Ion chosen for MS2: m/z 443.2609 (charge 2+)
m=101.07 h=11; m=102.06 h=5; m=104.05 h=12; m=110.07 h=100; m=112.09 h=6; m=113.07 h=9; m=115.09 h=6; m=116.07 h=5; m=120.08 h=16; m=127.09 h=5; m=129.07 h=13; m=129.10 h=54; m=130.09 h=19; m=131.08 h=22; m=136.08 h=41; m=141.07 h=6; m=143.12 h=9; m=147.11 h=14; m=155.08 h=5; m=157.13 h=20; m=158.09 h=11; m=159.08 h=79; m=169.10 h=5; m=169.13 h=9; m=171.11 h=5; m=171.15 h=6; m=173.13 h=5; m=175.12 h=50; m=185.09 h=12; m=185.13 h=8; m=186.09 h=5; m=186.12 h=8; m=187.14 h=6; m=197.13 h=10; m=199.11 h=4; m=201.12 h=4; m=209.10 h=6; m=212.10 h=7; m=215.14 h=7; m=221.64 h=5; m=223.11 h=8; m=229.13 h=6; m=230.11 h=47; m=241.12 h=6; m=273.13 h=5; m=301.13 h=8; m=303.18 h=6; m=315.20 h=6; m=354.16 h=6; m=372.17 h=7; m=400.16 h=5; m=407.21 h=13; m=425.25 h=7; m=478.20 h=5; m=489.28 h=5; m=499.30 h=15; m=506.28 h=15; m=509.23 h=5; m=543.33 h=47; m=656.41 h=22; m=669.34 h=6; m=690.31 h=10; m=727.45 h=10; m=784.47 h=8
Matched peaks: 112.09: imm. R-NH3, 131.08: a2+, 141.07: b2-H2O+, 158.09: y1-NH3+, 159.08: b2+, 175.12: y1+, 212.10: b3-H2O+, 221.64: y4++, 229.13: y2-NH3+, 230.11: b3+, 425.25: y4-NH3+, 543.33: y5+, 656.41: y6+, 727.45: y7+, 784.47: y8+
Peptide: TGAITPVAR
How sure: almost certain
Mass error: -0.8 ppm
Intensity explained: 37%
Bonds covered: 6 of 8
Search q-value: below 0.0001
Protein match: DNA ligase (ligA, Q7WCJ7)
Location: 363-371
Taxon: Bordetella bronchiseptica
Precursor neutral mass: 884.507 Da

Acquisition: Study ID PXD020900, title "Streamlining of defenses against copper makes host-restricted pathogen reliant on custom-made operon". The material is from Bordetella bronchiseptica. French press lysis; ultracentrifugation into soluble and insoluble fractions; short SDS-PAGE stacking, one gel slice per sample, in-gel trypsin digestion; nanoLC C18 500 mm, 170 min gradient; Q Exactive HCD top-15 DDA. Experimental condition: material: cells; medium: Stainer-Scholte medium. The digesting enzyme was trypsin. The peptides were measured on Q Exactive.